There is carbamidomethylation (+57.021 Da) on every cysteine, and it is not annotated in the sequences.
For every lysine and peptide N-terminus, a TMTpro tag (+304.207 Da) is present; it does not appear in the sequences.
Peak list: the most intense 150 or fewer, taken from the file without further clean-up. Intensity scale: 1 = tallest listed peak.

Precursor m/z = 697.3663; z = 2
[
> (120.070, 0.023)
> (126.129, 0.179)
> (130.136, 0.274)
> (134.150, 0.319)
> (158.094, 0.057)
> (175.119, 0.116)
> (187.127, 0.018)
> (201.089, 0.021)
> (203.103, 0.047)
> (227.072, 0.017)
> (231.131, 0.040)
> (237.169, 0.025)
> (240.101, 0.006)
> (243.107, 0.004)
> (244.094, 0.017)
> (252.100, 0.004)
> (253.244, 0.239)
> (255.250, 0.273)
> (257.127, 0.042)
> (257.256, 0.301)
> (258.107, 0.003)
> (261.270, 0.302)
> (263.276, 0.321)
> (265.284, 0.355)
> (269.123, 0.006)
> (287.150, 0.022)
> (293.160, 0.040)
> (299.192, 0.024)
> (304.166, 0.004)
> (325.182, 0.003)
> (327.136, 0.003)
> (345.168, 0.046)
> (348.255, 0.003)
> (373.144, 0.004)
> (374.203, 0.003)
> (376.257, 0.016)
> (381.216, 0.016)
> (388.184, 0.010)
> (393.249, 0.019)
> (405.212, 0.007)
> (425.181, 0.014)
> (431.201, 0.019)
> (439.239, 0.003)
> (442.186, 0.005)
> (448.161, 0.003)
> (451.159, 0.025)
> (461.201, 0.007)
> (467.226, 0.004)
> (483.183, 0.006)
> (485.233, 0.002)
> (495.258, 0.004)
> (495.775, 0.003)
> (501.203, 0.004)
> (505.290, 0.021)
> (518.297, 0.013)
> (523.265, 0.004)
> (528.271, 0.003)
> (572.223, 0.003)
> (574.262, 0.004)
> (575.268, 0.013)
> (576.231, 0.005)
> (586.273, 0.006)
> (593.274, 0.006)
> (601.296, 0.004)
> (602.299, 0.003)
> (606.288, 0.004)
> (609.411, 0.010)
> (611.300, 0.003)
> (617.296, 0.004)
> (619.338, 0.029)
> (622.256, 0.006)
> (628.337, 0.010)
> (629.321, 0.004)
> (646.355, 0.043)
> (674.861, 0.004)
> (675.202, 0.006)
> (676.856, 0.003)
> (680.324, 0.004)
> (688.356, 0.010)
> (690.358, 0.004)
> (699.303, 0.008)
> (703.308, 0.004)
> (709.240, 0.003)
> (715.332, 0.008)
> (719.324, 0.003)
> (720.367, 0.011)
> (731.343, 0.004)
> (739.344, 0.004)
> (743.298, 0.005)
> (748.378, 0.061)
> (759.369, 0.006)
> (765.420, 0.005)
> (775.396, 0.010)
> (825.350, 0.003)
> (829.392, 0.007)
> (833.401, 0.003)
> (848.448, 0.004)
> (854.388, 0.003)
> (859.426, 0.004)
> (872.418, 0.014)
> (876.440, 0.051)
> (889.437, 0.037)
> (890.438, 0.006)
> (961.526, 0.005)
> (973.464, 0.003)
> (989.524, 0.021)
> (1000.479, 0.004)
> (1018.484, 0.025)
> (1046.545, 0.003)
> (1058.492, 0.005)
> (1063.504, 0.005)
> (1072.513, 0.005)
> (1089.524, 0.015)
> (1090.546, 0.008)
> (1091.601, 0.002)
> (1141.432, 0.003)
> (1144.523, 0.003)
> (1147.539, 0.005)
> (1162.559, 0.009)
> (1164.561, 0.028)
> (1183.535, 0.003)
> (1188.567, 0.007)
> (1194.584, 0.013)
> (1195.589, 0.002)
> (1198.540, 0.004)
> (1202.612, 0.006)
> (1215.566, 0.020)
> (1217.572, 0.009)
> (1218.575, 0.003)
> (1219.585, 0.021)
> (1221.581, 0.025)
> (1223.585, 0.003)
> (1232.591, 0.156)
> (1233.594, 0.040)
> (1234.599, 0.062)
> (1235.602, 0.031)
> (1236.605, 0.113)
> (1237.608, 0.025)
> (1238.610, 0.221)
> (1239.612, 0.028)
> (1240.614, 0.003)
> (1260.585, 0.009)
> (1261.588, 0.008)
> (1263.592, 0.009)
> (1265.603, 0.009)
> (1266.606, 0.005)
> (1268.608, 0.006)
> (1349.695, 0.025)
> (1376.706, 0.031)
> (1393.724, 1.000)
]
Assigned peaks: 175.119 -> y1 +R, 304.166 -> y2 +E, 405.212 -> y3 +T, 518.297 -> y4 +L, 646.355 -> y5 +Q, 775.396 -> y6 +E, 889.437 -> y7 +N, 1018.484 -> y8 +E, 376.257 -> b1 +A, 505.290 -> b2 +E, 619.338 -> b3 +N, 748.378 -> b4 +E, 876.440 -> b5 +Q, 989.524 -> b6 +L, 158.094 -> y1-NH3, 388.184 -> y3-NH3, 628.337 -> y5-H2O, 629.321 -> y5-NH3, 872.418 -> y7-NH3, 1000.479 -> y8-H2O, 731.343 -> b4-NH3, 859.426 -> b5-NH3, 348.255 -> a1, 848.448 -> a5, 961.526 -> a6, 688.356 -> parent-H2O++, 1393.724 -> parent, 126.129 -> reporter ion, 130.136 -> reporter ion, 134.150 -> reporter ion, 890.438 -> y7 M+1
What it could be:
* AENEQLTER, probability 90%
Formula: C51[13C]7H97N15[15N]2O22 | Matched intensity: 40% | Backbone bonds with an ion: 8 of 8 | Precursor neutral mass: 1392.718 Da | Order taken from the database: none

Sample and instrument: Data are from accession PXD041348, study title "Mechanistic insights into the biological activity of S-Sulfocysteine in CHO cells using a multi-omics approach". The origin of the sample is Cricetulus griseus. Conditions of this sample: run type: fraction series; strain: CHO-K1 GS; material: cells; extract: tryptic peptides, high pH reversed-phase fraction; fraction: fraction 1. Protease for the digest: trypsin. Spectrometer: timsTOF Pro.